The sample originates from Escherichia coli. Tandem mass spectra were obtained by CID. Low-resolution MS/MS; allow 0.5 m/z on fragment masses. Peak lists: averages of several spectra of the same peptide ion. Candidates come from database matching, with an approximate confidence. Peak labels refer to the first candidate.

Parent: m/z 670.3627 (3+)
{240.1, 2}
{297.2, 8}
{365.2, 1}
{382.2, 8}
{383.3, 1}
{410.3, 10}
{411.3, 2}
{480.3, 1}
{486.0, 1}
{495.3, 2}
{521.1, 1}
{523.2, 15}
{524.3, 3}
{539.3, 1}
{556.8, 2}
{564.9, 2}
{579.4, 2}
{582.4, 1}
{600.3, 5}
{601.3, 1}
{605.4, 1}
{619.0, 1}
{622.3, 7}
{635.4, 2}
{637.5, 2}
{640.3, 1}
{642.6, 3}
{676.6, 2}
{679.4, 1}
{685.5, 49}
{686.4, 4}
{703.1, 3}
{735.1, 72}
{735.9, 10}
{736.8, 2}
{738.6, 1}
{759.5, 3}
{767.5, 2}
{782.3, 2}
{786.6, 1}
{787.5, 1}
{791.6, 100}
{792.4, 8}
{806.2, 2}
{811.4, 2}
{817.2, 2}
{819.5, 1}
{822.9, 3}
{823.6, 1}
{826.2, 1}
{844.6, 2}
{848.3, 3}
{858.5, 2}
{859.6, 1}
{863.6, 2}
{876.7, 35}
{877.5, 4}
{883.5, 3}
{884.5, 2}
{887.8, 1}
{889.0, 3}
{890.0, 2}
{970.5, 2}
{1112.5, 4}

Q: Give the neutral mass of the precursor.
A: By the relation M = (m/z − 1.00728) × 3, M is 2008.066 Da.

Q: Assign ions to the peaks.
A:
791.6 → y15 2+
735.1 → y14 2+
685.5 → y13 2+
876.7 → y17 2+
523.2 → b5-H2O
410.3 → b4-H2O
297.2 → b3-H2O
622.3 → b6-H2O
600.3 → y11 2+
848.3 → y16 2+
883.5 → y7
564.9 → y10 2+
411.3 → b4-H2O iso1
884.5 → y7 iso1

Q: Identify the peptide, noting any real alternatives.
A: EQGLLVGLASASPLHM(ox)LEK (confident, 99%)

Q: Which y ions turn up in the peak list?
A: y7, y10, y11, y13, y14, y15, y16 and y17.